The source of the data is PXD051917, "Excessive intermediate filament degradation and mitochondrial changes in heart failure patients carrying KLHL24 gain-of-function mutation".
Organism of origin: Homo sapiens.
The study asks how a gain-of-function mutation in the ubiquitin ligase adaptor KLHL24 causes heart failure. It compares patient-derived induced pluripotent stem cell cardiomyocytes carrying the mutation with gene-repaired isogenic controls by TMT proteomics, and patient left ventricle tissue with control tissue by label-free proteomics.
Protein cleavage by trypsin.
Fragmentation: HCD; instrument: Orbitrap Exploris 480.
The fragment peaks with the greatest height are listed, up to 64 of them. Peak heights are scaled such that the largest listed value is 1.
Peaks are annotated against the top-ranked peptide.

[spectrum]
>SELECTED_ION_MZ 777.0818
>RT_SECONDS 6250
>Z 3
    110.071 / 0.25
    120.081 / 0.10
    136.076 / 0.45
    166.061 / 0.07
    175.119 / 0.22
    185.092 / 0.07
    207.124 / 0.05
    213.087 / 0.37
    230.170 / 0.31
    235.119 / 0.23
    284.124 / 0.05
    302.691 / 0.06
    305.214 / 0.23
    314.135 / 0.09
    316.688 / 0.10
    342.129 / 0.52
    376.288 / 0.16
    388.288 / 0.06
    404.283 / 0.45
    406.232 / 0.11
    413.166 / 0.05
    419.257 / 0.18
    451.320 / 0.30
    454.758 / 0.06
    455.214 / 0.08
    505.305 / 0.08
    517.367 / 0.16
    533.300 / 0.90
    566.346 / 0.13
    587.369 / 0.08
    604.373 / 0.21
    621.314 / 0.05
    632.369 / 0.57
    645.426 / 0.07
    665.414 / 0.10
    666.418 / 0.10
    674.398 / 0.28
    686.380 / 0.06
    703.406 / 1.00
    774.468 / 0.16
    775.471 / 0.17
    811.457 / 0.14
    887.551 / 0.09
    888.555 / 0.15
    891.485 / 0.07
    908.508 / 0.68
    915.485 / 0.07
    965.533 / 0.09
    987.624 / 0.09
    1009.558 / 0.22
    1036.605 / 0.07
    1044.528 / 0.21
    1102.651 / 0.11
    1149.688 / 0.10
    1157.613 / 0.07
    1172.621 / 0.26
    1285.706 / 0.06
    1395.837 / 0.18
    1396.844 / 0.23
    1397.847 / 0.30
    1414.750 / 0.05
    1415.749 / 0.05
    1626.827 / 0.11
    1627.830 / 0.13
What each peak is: 175.12 [y1]; 587.37 [y4]; 674.40 [y5]; 811.46 [y6]; 406.23 [y6^2+]; 908.51 [y7]; 454.76 [y7^2+]; 1009.56 [y8]; 1172.62 [y9]; 1285.71 [y10]; 1414.75 [y11]; 1626.83 [y13]; 419.26 [b1]; 533.30 [b2]; 632.37 [b3]; 703.41 [b4]; 915.49 [b6]; 1044.53 [b7]; 1157.61 [b8]; 891.49 [y7-NH3]; 686.38 [b4-NH3]; 505.31 [a2]; 604.37 [a3]; 185.09 [internal PD-CO]; 207.12 [internal PH-CO]; 213.09 [internal PD]; 235.12 [internal PH]; 284.12 [internal APD]; 342.13 [internal PDE]; 413.17 [internal APDE]; 455.21 [internal PDEL]; 621.31 [internal PHSWL]; 110.07 [immonium H]; 136.08 [immonium Y]; 305.21 [intact tag]; 1415.75 [y11 13C]; 1627.83 [y13 13C]
Best candidate: [+304.2071]-NNVAPDELYTPHSWLLR - 99%
Modifications: a TMTpro tag on the N-terminus
Chemical formula: C100[13C]7H162N26[15N]2O30
Explained intensity: 67%
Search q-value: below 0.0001
Precursor neutral mass: 2328.224 Da
Stretches of unproven order: P5-D6, W14-L16
Likely also present: [+304.2071]-VIQEIVDK[+304.2071]/2 at m/z 776.49, with 451.32 [y1]; 517.37 [b2]; 566.35 [y2]; 645.43 [b3]; 665.41 [y3]; 774.47 [b4]; 887.55 [b5]